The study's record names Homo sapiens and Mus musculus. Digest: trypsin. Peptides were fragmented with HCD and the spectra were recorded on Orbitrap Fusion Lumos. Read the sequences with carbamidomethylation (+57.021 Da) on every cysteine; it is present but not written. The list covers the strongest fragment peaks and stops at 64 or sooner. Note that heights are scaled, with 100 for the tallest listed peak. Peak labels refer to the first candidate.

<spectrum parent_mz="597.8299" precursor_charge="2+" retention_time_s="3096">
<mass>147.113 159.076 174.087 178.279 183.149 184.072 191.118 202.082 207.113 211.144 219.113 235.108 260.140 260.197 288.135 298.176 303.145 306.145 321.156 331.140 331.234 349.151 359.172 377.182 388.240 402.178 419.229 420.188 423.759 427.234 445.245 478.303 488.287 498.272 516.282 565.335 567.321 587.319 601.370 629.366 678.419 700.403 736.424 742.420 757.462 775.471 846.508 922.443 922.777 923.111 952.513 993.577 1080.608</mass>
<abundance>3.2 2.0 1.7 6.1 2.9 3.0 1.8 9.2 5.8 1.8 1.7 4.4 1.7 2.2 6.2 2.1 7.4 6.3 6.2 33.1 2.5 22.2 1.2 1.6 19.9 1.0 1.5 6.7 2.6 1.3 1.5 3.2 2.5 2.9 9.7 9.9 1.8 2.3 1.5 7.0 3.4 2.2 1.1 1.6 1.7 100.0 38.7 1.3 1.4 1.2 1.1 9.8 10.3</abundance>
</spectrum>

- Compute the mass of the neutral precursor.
  The value is 1193.645 Da, the product of (m/z − 1.00728) and 2.

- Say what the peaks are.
  - 147.113: y1 +K
- 260.197: y2 +I
- 331.234: y3 +A
- 478.303: y4 +F
- 565.335: y5 +S
- 678.419: y6 +I
- 775.471: y7 +P
- 388.240: y7^2
- 846.508: y8 +A
- 423.759: y8^2
- 993.577: y9 +F
- 1080.608: y10 +S
- 202.082: b2 +[Carbamyl]-AS
- 349.151: b3 +F
- 420.188: b4 +A
- 757.462: y7-H2O
- 488.287: y9-H2O^2
- 184.072: b2-H2O
- 331.140: b3-H2O
- 402.178: b4-H2O
- 174.087: a2
- 321.156: a3
- 183.149: internal-PI-CO
- 191.118: internal-FA-CO
- 207.113: internal-SF-CO
- 211.144: internal-PI
- 219.113: internal-FA
- 235.108: internal-SF
- 288.135: internal-SFA-H2O
- 298.176: internal-PIS
- 306.145: internal-SFA
- 419.229: internal-ISFA
- 445.245: internal-PISF
- 516.282: internal-PISFA
- 629.366: internal-PISFAI

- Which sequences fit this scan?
  - [Carbamyl]-ASFAPISFAIK | 0.85

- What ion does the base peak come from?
  The annotation at m/z 775.471 is y7, which stands for the last 7 residues (PISFAIK), charge 1+.

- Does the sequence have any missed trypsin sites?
  Zero.

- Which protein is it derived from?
  Splicing factor, suppressor of white-apricot homolog (SFSWAP, Q12872, Homo sapiens), residues 574 to 584 (shared; other genes: 1).

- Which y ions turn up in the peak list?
  y1, y2, y3, y4, y5, y6, y7, y8, y9 and y10.